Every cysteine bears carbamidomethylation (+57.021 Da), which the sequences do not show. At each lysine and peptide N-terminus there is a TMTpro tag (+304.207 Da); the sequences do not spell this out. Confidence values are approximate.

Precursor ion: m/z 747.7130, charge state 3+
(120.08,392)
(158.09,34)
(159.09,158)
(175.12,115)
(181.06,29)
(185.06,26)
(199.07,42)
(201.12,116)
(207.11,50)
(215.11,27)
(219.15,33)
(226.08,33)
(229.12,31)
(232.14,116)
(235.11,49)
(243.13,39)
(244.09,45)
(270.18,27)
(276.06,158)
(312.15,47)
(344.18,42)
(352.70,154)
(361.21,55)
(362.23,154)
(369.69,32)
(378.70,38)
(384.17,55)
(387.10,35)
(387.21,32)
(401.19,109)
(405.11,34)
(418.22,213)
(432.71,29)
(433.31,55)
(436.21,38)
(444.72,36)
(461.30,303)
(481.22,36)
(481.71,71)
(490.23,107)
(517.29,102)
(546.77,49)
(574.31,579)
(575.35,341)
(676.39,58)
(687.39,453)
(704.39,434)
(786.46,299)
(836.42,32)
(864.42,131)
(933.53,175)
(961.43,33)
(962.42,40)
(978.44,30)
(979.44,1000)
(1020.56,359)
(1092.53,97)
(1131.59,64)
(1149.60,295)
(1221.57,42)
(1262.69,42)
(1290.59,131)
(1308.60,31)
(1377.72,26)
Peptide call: GVNECDIESFVLGVWGR
Match probability: 0.99
Precursor mass error: -2.2 ppm
Observed mass: 2240.117 Da
Peaks accounted for:
  175.12 y1
  232.14 y2
  418.22 y3
  517.29 y4
  574.31 y5
  687.39 y6
  786.46 y7
  933.53 y8
  1020.56 y9
  1149.60 y10
  1262.69 y11
  1377.72 y12
  362.23 b1
  461.30 b2
  575.35 b3
  704.39 b4
  864.42 b5
  979.44 b6
  1092.53 b7
  1221.57 b8
  1308.60 b9
  158.09 y1-17
  215.11 y2-17
  401.19 y3-17
  1131.59 y10-18
  961.43 b6-18
  962.42 b6-17
  1290.59 b9-18
  433.31 a2
  676.39 a4
  836.42 a5
  201.12 int(DI-28)
  207.11 int(SF-28)
  226.08 int(NE-18)
  229.12 int(DI)
  235.11 int(SF)
  243.13 int(IE)
  244.09 int(NE)
  270.18 int(VLG)
  276.06 int(CD)
  387.10 int(ECD-18)
  405.11 int(ECD)
  120.08 imm(F)
  159.09 imm(W)

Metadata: Organism of origin: Homo sapiens. Peptides were produced with trypsin as the protease. Tandem mass spectra were obtained on Orbitrap Exploris 480 by means of HCD fragmentation.